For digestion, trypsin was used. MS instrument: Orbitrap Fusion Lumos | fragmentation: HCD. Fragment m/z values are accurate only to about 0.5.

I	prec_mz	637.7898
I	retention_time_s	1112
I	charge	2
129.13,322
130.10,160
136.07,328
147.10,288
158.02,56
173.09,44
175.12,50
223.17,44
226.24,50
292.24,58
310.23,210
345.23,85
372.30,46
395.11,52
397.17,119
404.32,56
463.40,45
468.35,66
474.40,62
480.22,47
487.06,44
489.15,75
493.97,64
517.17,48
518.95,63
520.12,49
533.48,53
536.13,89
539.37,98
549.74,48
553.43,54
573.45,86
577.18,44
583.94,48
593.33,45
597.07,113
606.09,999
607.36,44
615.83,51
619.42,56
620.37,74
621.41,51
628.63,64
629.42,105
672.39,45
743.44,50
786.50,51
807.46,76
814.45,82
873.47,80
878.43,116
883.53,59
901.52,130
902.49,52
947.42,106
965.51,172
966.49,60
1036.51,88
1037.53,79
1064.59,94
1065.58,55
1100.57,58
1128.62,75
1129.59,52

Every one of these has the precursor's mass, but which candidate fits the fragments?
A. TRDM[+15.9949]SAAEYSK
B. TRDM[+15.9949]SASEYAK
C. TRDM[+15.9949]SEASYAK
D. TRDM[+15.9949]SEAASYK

(D)

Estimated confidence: very strong
Labelled peaks: y(1)-H2O 129.13; Imm-Y 136.07; y(1) 147.10; y(2)-H2O 292.24; y(2) 310.23; a(3) 345.23; y(3) 397.17; y(4) 468.35; y(5) 539.37; b(5) 607.36; b(7) 807.46; b(8) 878.43; b(9)-H2O 947.42; b(9) 965.51; b(9) iso1 966.49; a(10) 1100.57; b(10) 1128.62; b(10) iso1 1129.59